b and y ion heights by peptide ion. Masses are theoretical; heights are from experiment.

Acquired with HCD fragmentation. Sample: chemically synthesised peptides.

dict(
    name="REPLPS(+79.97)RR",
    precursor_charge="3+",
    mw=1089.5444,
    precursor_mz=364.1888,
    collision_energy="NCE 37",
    mz=[175.119, 286.151, 383.204, 496.288],
    intensity=[440, 999, 250, 80],
    assignment=["y1", "b2", "b3", "b4"]
)

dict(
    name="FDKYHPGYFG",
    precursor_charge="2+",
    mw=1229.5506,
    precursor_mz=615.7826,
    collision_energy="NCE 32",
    mz=[223.108, 263.103, 346.164, 386.171, 391.198, 394.690, 423.201, 443.193, 484.735, 504.732, 540.245, 542.248, 554.261, 578.267, 677.304, 691.320, 840.367, 845.394, 968.462, 1008.457, 1083.489],
    intensity=[699, 320, 40, 90, 80, 50, 360, 30, 140, 340, 999, 120, 230, 80, 140, 779, 170, 170, 230, 350, 190],
    assignment=["y2", "b2", "b5++", "y3", "b3", "b6++", "b7++", "y4", "y8++", "b8++", "y5", "y9++", "b4", "b9++", "y6", "b5", "y7", "b7", "y8", "b8", "y9"]
)

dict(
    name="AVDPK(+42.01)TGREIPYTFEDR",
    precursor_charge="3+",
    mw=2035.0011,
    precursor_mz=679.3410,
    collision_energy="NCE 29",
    mz=[171.113, 175.119, 286.140, 290.146, 356.187, 383.193, 419.188, 464.214, 498.759, 555.301, 566.257, 667.305, 691.839, 711.367, 742.362, 827.415, 830.368, 875.942, 927.421, 933.455, 996.511, 1040.505, 1109.595],
    intensity=[250, 80, 140, 50, 40, 30, 20, 150, 20, 20, 40, 130, 60, 40, 130, 100, 70, 999, 420, 490, 40, 20, 50],
    assignment=["b2", "y1", "b3", "y2", "b7++", "b4", "y3", "y7++", "b9++", "b10++", "y4", "y5", "y11++", "b7", "y12++", "y13++", "y6", "y14++", "y7", "y15++", "b9", "y8", "b10"]
)

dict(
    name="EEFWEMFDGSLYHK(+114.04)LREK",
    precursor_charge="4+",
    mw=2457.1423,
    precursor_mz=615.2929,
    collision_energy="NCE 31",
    mz=[147.113, 259.092, 406.161, 429.910, 432.257, 462.772, 487.260, 536.283, 544.304, 545.341, 579.963, 592.240, 600.846, 644.362, 672.873, 685.004, 730.386, 787.478, 803.920, 852.323, 869.441, 924.537, 933.962, 1027.002, 1087.601],
    intensity=[20, 80, 80, 10, 40, 50, 30, 50, 110, 50, 20, 70, 90, 100, 629, 20, 999, 70, 809, 60, 230, 100, 120, 20, 40],
    assignment=["y1", "b2", "b3", "y9+++", "y3", "y6++", "y11+++", "y12+++", "y7++", "y4", "y13+++", "b4", "y8++", "y9++", "y10++", "y15+++", "y11++", "y5", "y12++", "b6", "y13++", "y6", "y14++", "y15++", "y7"]
)

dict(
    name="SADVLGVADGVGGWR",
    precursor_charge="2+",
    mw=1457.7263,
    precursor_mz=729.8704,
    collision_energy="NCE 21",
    mz=[159.076, 175.119, 274.103, 361.198, 373.172, 418.220, 475.241, 486.256, 543.277, 543.788, 574.310, 593.322, 631.331, 642.346, 650.836, 713.383, 746.358, 817.395, 828.410, 885.431, 916.464, 973.485, 984.500, 1041.521, 1086.569, 1098.543, 1185.637, 1284.622, 1300.664],
    intensity=[20, 40, 220, 30, 410, 80, 270, 420, 150, 60, 30, 40, 180, 290, 30, 110, 260, 729, 60, 30, 180, 999, 90, 40, 380, 10, 20, 10, 10],
    assignment=["b2", "y1", "b3", "y2", "b4", "y3", "y4", "b5", "b6", "y11++", "y5", "y12++", "y6", "b7", "y13++", "b8", "y7", "y8", "b9", "b10", "y9", "y10", "b11", "b12", "y11", "b13", "y12", "b14", "y13"]
)

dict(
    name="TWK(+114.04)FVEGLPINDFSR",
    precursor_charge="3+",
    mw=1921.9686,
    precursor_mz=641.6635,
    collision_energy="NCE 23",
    mz=[288.134, 409.219, 424.717, 453.229, 481.259, 481.740, 530.272, 538.282, 574.291, 586.809, 638.289, 643.351, 677.341, 751.373, 776.409, 818.428, 848.426, 905.452, 962.473, 1018.532, 1075.557, 1147.574],
    intensity=[60, 20, 999, 10, 20, 40, 30, 150, 10, 30, 140, 20, 10, 60, 40, 110, 789, 30, 130, 30, 280, 10],
    assignment=["b2", "y3", "y7++", "b6++", "y8++", "b7++", "b3", "b8++", "y10++", "b9++", "y5", "b10++", "b4", "y6", "b5", "y13++", "y7", "b6", "b7", "y9", "b8", "y10"]
)

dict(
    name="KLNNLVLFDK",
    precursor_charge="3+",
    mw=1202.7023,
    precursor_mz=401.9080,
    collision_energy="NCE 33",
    mz=[147.113, 242.186, 262.140, 356.229, 409.208, 470.272, 522.292, 583.356, 621.361, 682.425],
    intensity=[529, 40, 999, 110, 799, 569, 859, 330, 290, 30],
    assignment=["y1", "b2", "y2", "b3", "y3", "b4", "y4", "b5", "y5", "b6"]
)

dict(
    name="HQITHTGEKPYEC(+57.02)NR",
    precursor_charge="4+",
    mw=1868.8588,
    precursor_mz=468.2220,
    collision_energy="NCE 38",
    mz=[175.119, 240.632, 266.125, 289.162, 309.161, 359.685, 379.209, 388.196, 419.679, 449.193, 452.717, 464.210, 480.257, 483.727, 516.765, 576.759, 578.235, 617.315, 627.283, 695.812, 741.298, 746.336, 838.351, 904.427, 966.446, 1152.510, 1253.558],
    intensity=[150, 30, 420, 90, 120, 50, 180, 40, 190, 450, 100, 40, 170, 80, 30, 50, 599, 30, 80, 20, 509, 10, 999, 30, 50, 40, 30],
    assignment=["y1", "b4++", "b2", "y2", "b5++", "b6++", "b3", "b7++", "y6++", "y3", "b8++", "y11+++", "b4", "y7++", "b9++", "y9++", "y4", "b5", "y10++", "y11++", "y5", "y12++", "y6", "b8", "y7", "y9", "y10"]
)

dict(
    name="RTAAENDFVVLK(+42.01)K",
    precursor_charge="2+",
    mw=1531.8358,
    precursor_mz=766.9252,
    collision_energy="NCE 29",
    mz=[147.113, 317.218, 430.302, 453.209, 502.743, 529.371, 552.278, 643.316, 775.508, 905.411, 1004.480, 1103.548, 1216.632, 1386.738],
    intensity=[310, 999, 549, 170, 100, 200, 100, 60, 180, 340, 589, 979, 939, 370],
    assignment=["y1", "y2", "y3", "b8++", "b9++", "y4", "b10++", "b6", "y6", "b8", "b9", "b10", "b11", "b12"]
)